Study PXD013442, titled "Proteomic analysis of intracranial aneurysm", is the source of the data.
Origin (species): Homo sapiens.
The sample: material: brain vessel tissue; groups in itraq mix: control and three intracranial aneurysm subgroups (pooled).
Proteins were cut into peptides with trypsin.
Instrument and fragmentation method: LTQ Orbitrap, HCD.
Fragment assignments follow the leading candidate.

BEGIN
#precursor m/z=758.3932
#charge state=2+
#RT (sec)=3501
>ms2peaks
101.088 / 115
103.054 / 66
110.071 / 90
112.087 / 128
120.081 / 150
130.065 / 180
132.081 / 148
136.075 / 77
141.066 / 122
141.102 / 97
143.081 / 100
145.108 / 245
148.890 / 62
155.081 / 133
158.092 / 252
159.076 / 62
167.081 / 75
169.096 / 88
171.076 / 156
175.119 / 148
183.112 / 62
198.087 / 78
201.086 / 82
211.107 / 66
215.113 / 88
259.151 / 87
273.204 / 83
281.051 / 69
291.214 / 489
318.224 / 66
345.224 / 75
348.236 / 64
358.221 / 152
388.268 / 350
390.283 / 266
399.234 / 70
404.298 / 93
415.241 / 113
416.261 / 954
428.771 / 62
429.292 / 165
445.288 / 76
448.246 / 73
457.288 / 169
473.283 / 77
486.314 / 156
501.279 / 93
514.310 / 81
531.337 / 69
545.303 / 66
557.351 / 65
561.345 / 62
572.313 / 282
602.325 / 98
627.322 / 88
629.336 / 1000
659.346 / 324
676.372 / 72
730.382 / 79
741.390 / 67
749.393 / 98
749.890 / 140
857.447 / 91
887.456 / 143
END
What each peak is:
m/z 175.12: y1
m/z 345.22: y3
m/z 416.26: y4
m/z 545.30: y5
m/z 602.33: y6
m/z 659.35: y7
m/z 887.46: y9
m/z 358.22: b2
m/z 457.29: b3
m/z 629.34: b4
m/z 857.45: b6
m/z 158.09: y1-NH3
m/z 215.11: y2-NH3
m/z 399.23: y4-NH3
m/z 741.39: y8-NH3
m/z 429.29: a3
m/z 749.39: parent-H2O 2+
m/z 749.89: parent-NH3 2+
m/z 201.09: int EA
m/z 112.09: imm. R-NH3
m/z 145.11: intact tag
Match: (+144.10)-VNVD(+57.02)EVGGEALGR 0.65; alternatively (+144.10)-VNVDE(+57.02)VGGEALGR 0.05